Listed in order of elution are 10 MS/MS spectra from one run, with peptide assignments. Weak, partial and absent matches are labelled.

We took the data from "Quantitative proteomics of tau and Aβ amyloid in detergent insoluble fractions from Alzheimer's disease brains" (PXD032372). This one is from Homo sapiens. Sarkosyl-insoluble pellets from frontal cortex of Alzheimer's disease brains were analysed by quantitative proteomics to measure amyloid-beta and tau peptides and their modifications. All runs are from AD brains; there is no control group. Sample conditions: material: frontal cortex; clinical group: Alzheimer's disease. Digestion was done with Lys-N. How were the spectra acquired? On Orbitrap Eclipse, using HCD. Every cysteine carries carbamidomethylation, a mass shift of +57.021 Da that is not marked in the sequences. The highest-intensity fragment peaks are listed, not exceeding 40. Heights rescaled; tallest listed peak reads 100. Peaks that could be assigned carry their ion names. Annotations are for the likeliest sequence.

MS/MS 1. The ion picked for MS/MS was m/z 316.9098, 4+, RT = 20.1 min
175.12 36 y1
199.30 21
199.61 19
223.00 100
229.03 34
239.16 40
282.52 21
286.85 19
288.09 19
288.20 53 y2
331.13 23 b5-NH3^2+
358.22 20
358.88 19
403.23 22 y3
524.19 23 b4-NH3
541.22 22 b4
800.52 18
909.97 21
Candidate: KCDHHIADLR
Reliability: 0.90
Competing matches: n/a
Calculated mass: 1263.6142 Da | Precursor error: -3.3 ppm | From protein: Growth arrest-specific protein 7 (GAS7, O60861) | Organism: Homo sapiens | Measured neutral mass: 1263.610 Da

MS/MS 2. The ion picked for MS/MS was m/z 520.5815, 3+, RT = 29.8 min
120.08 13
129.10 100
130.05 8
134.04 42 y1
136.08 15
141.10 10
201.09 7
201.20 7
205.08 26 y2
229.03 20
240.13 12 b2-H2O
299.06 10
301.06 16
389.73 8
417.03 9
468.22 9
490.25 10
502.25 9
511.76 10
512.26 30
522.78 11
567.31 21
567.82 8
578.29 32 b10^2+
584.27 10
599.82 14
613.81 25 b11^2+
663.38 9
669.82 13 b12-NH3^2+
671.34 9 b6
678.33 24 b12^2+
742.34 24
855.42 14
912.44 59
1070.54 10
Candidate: KENALDRAEQAEAD
Reliability: 0.55
Competing matches: KENAIDRAEQAEAD - 0.35
Measured neutral mass: 1558.723 Da

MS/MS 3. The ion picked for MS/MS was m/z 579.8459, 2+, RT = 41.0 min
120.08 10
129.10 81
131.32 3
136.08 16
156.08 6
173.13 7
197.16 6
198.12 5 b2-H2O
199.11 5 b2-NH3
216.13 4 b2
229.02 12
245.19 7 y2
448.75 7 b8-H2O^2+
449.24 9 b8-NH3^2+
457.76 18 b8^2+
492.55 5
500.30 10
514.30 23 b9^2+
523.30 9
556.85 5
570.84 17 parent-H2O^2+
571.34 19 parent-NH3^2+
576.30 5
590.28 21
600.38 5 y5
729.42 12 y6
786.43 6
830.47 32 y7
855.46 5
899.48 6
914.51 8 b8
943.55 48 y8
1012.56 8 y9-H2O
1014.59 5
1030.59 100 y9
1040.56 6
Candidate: KSLTERAQLL
Reliability: 0.99
Competing matches: n/a
Calculated mass: 1157.6768 Da | Precursor error: +0.4 ppm | From protein: Phospholipid-transporting ATPase IA (ATP8A1, Q9Y2Q0) | Organism: Homo sapiens | Measured neutral mass: 1157.677 Da

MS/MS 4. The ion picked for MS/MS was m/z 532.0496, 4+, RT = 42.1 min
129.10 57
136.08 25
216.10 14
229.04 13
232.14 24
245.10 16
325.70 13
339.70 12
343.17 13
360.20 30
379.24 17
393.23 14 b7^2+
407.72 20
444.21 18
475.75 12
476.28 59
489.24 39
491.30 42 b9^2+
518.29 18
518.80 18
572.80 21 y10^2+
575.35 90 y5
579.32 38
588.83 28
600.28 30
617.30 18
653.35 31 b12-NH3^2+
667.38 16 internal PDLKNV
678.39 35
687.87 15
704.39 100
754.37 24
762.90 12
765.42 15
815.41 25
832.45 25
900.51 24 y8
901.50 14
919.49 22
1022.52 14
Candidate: KSRLQTAPVPM[Oxidation]PDLKNVKS
Reliability: 0.60
Competing matches: n/a
Measured neutral mass: 2124.169 Da
Likely also present: KHIAEVSQEVTRSL/3 at m/z 532.96, with b3 (379.24), y4 (476.28), b5 (579.32), b6 (678.39), y6 (704.39), b7 (765.42), y7 (832.45), b9 (1022.52)

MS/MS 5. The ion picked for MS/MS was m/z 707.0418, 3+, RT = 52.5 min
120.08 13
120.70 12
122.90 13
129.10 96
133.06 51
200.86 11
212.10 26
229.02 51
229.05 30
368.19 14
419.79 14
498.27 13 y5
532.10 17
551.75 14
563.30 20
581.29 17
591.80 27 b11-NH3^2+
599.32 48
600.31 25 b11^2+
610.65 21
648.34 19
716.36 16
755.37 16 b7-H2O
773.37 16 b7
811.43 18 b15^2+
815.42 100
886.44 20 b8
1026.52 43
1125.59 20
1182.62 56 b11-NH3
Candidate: KALSEEDLKNAVSVHHALAS
Reliability: 0.60
Competing matches: n/a
Measured neutral mass: 2118.104 Da

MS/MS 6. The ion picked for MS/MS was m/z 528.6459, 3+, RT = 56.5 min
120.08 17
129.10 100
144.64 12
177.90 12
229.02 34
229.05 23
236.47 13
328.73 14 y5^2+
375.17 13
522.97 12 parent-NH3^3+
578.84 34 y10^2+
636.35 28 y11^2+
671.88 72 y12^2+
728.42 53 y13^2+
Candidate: KLADQSGLDVIRIR
Reliability: 0.90
Competing matches: n/a
Calculated mass: 1582.9155 Da | Precursor error: +0.2 ppm | From protein: Large ribosomal subunit protein mL43 (MRPL43, Q8N983) | Organism: Homo sapiens | Measured neutral mass: 1582.916 Da

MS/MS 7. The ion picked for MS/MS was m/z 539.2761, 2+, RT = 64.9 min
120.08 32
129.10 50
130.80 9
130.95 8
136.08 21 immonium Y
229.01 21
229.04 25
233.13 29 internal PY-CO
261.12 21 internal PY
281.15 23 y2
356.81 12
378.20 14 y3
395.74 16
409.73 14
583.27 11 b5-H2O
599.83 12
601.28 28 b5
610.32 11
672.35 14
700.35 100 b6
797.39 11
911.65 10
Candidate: KDLEDVPYV
Reliability: 0.90
Competing matches: n/a
Calculated mass: 1076.5390 Da | Precursor error: -1.2 ppm | From protein: Transcription elongation factor A protein-like 5 (TCEAL5, Q5H9L2) | Organism: Homo sapiens | Measured neutral mass: 1076.538 Da

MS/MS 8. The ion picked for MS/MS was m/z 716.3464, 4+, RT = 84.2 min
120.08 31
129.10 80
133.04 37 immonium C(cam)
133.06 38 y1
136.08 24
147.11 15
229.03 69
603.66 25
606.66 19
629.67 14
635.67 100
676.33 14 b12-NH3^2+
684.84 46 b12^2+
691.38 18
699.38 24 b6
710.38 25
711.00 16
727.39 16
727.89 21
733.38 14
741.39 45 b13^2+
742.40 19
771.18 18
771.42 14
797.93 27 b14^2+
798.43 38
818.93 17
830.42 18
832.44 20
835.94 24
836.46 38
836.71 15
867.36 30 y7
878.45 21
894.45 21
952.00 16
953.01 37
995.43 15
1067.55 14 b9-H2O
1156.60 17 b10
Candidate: KGLDWVKEEAPDILCLQETKCSEN
Reliability: 0.90
Competing matches: n/a
Calculated mass: 2861.3575 Da | Precursor error: -0.4 ppm | From protein: DNA repair nuclease/redox regulator APEX1 (APEX1, P27695) | Organism: Homo sapiens | Measured neutral mass: 2861.356 Da

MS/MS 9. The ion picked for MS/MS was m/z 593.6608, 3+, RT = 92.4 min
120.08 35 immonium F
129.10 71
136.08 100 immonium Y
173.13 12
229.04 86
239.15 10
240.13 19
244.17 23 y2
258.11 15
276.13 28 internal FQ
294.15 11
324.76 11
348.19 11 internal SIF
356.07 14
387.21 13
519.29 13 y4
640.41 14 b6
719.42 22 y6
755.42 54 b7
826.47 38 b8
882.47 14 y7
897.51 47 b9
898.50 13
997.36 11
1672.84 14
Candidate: KVDIIADAAYSIFQKP
Reliability: 0.90
Competing matches: n/a
Calculated mass: 1777.9614 Da | Precursor error: -0.5 ppm | From protein: Hydroxysteroid dehydrogenase-like protein 2 (HSDL2, Q6YN16) | Organism: Homo sapiens | Measured neutral mass: 1777.961 Da

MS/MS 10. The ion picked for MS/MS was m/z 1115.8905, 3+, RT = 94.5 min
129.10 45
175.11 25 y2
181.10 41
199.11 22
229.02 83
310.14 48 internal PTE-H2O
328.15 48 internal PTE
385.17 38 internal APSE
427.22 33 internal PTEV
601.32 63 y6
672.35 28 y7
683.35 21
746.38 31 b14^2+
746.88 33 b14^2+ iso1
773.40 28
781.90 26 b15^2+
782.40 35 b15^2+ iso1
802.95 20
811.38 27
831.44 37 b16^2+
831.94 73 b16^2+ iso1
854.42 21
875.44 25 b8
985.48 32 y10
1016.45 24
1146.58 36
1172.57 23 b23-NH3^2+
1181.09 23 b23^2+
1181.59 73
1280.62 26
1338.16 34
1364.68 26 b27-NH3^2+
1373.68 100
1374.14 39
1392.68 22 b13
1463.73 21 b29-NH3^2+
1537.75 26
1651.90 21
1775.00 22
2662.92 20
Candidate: KAFNNKGDGPYSLVAVINSAQDAPSEAPTEVGV
Reliability: 0.90
Competing matches: n/a
Calculated mass: 3344.6525 Da | Precursor error: -0.8 ppm | From protein: Contactin-1 (CNTN1, Q12860) | Organism: Homo sapiens | Measured neutral mass: 3344.650 Da